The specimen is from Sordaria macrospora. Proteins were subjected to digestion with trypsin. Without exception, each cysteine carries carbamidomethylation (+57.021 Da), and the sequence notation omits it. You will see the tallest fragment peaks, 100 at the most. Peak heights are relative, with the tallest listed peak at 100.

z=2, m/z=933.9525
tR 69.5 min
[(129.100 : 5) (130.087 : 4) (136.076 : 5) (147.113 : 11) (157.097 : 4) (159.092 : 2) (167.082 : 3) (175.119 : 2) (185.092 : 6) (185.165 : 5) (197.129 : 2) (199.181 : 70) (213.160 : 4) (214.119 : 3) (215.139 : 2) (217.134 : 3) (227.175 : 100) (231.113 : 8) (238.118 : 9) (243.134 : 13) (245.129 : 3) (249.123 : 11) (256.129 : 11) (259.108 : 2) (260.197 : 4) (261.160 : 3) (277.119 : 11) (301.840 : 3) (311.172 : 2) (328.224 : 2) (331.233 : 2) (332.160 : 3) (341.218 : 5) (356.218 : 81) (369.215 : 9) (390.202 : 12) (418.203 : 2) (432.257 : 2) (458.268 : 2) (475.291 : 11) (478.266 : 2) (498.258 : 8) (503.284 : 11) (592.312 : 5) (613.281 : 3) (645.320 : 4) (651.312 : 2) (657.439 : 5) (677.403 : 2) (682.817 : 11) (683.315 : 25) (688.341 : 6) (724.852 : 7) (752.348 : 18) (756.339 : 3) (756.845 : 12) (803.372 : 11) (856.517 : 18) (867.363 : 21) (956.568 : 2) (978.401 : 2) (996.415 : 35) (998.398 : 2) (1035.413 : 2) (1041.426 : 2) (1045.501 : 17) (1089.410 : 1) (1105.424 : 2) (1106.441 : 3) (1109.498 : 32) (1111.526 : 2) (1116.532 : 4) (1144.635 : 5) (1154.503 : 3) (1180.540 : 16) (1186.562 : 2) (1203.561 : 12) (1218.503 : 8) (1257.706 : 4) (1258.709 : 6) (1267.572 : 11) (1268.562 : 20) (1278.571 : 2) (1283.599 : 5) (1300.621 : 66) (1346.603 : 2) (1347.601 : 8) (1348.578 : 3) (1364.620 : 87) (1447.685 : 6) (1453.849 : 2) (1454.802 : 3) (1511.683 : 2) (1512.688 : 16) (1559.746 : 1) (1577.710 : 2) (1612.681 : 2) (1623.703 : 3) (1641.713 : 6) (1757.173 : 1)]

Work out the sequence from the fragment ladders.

Since the precursor at m/z 933.9525 has charge 2+, its neutral mass is 1865.890 Da.

Stepping through the y ions from the C-terminus, beginning from water plus a proton (19.018):
y1 147.113: +128.095 = K
y2 260.197: +113.084 = L/I
y3 331.233: +71.036 = A
y4 478.266: +147.033 = M(+15.99)
y5 592.312: +114.046 = N
y6 752.348: +160.036 = C(+57.02)
y7 867.363: +115.015 = D
y8 996.415: +129.052 = E
y9 1109.498: +113.083 = L/I
y10 1180.540: +71.042 = A
y11 1267.572: +87.032 = S
y12 1364.620: +97.048 = P
y13 1511.683: +147.063 = F
Difference between MH+ and the last y ion: 355.21 = a gap (residues unknown)

From the N-terminus, the b series, with one proton (1.007) as its origin:
b2 227.175: +226.168 = possibly L/I + L/I
b3 356.218: +129.043 = E
b4 503.284: +147.066 = F

These singly charged ions give only part of the sequence: [226.168]EFPSALEDCNM(+15.99)ALK. L is written for L/I.

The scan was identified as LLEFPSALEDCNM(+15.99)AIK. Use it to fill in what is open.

226.168 Da is LL, whose residues add up to 226.168.
The whole peptide comes to 1865.890 Da, against 1865.890 measured.

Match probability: 99%
Peak annotations:
130.087,y1-17
147.113,y1
157.097,internal PS-28
167.082,internal PS-18
185.092,internal PS
199.181,a2
215.139,internal LE-28
217.134,internal FP-28
227.175,b2
238.118,internal PSA-18
243.134,internal LE
245.129,internal FP
249.123,internal EF-28
256.129,internal PSA
259.108,internal EF-18
260.197,y2
277.119,internal EF
328.224,a3
331.233,y3
332.160,internal FPS
356.218,b3
369.215,internal PSAL
390.202,internal LEF
475.291,a4
478.266,y4
498.258,internal PSALE
503.284,b4
592.312,y5
613.281,internal PSALED
682.817,y12^2+
688.341,y6-64
752.348,y6
756.339,y13^2+
803.372,y7-64
867.363,y7
978.401,y8-18
996.415,y8
1045.501,y9-64
1109.498,y9
1116.532,y10-64
1180.540,y10
1203.561,y11-64
1267.572,y11
1300.621,y12-64
1346.603,y12-18
1347.601,y12-17
1364.620,y12
1447.685,y13-64
1511.683,y13
1623.703,y14-17